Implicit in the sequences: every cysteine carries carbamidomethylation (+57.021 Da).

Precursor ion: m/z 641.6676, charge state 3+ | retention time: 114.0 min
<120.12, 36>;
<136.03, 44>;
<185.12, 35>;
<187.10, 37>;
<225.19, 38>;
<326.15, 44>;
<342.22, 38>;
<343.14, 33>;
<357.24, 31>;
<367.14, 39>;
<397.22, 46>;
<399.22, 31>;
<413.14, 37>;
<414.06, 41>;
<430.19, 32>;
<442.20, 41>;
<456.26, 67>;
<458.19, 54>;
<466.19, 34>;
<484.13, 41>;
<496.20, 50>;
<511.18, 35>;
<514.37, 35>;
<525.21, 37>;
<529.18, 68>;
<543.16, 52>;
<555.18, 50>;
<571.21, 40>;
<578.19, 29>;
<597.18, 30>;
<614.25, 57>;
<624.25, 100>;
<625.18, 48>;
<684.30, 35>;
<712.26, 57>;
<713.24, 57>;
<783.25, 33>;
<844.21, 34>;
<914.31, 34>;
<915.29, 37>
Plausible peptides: {"(+26)-LLNSEEMALLDIAASHVA": 0.35, "another sequence or form": 0.65}
Precursor neutral mass: 1921.981 Da
Fragment assignments: a2 225.19, y3 326.15, b3 367.14, y4 413.14, y5 484.13, b9(2+) 514.37, y6 555.18, b10(2+) 571.21, y12-18(2+) 597.18, b6 712.26, y8 783.25, b8 914.31

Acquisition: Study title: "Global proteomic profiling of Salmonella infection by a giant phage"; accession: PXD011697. Material from Salmonella phage SPN3US was analysed. Sample details: material: cells; medium: M9CA medium with glucose. Digestion was done with trypsin. Instrument: Orbitrap Fusion Lumos. MS2 resolution: low (0.5 m/z tolerance).